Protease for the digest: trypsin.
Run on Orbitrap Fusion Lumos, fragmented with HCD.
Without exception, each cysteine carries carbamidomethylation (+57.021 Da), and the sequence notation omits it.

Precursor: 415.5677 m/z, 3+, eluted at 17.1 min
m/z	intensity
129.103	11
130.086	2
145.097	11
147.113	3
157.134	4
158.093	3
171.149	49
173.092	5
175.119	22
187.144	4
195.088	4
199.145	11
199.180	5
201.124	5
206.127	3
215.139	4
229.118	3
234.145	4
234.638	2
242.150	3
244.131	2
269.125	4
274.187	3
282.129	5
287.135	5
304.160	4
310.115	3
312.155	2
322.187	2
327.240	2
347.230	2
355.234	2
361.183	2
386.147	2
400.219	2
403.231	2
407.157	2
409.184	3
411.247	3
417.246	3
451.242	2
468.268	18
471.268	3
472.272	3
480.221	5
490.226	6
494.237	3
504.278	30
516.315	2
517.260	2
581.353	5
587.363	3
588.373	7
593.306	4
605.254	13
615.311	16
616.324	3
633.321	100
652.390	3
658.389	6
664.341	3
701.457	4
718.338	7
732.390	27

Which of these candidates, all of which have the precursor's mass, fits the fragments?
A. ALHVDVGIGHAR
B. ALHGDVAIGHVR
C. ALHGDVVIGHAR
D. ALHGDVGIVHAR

Best fit: B

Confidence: 99%
Peak labels: 175.12 -> y1, 274.19 -> y2, 411.25 -> y3, 206.13 -> y3²⁺, 468.27 -> y4, 234.64 -> y4²⁺, 581.35 -> y5, 652.39 -> y6, 322.19 -> b3, 494.24 -> b5, 593.31 -> b6, 664.34 -> b7, 158.09 -> y1-NH3, 451.24 -> y4-NH3, 157.13 -> a2